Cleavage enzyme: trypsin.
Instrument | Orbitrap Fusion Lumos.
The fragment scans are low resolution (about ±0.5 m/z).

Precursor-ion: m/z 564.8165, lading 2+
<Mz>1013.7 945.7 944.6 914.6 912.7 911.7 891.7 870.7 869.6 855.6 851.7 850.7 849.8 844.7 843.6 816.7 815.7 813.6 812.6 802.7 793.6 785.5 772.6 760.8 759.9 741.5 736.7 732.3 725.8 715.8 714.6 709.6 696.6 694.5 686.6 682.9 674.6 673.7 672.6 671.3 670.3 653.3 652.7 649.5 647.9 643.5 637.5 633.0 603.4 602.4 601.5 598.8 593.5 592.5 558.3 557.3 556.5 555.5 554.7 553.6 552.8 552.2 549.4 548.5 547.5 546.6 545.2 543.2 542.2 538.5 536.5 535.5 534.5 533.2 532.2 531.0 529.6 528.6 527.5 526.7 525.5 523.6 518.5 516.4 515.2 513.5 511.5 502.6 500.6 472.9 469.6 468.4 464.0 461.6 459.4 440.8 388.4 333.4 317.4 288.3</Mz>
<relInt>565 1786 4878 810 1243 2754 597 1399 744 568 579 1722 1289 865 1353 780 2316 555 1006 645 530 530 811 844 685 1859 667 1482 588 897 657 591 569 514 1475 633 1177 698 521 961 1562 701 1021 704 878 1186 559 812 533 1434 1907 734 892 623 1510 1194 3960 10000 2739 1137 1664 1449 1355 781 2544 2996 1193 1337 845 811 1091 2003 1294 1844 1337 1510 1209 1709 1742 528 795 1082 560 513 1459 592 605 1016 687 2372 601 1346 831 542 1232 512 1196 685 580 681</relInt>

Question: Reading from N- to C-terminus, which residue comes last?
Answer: Lysine, K.

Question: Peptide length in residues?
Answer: It has 11 residues.

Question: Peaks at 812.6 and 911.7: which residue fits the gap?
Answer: The spacing comes out at 99.1. That corresponds to valine (V), residue mass 99.1.

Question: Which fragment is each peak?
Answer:
  317.4 y3 +VAK
  388.4 y4 +A
  459.4 y5 +A
  558.3 y6 +V
  686.6 y7 +Q
  815.7 y8 +E
  944.6 y9 +E
  741.5 b7
  812.6 b8 +A
  911.7 b9 +V
  555.5 precursor-H2O(2+)
  813.6 b8+i
  816.7 y8+i
  912.7 b9+i
  945.7 y9+i

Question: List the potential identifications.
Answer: AIEEQVAAVAK
Estimated probability: 0.99